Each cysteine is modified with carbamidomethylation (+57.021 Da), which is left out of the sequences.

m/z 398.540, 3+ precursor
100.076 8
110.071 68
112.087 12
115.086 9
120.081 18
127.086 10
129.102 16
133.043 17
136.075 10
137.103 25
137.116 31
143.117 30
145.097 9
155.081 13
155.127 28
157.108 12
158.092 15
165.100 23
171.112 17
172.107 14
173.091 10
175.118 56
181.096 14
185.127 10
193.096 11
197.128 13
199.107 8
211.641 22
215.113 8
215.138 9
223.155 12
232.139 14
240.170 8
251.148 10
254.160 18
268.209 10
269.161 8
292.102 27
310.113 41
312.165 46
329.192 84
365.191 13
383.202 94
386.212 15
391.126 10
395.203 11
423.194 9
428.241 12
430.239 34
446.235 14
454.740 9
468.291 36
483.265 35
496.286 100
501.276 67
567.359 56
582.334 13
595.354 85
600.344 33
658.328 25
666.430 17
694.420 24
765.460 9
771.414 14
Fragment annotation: 110.071 (Imm-H), 133.043 (Imm-C(cam)), 137.116 (y1-18), 143.117 (a2), 155.127 (y1), 171.112 (b2), 268.209 (y2), 386.212 (y6^2+), 395.203 (a4), 423.194 (b4), 428.241 (y3), 454.740 (y7^2+), 658.328 (y5), 771.414 (y6)
Putative IDs:
#1 IGDHITECLK[+8.0142] 85%
Molecular formula: C44[13C]6H84N12[15N]2O17S; Calculated mass: 1192.6002 Da; Backbone bonds with an ion: 7 of 9; From protein: Chromodomain-helicase-DNA-binding protein 1 (CHD1, O14646); Position in protein: 1454-1463; Taxon: Homo sapiens; Residues whose order the peaks leave open: I1-G2, T6-E7

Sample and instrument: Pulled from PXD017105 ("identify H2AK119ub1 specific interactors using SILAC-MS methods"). Organism of origin: Homo sapiens. Conditions of this sample: strain: HEK293T; material: nuclear extract pull-down; extract: mononucleosome pull-down, in-gel digest; bait: H2AK119ub1 mononucleosome and unmodified H2A mononucleosome mixed. Enzymatic digestion was performed using trypsin. Fragment spectra were generated by HCD and measured on Q Exactive.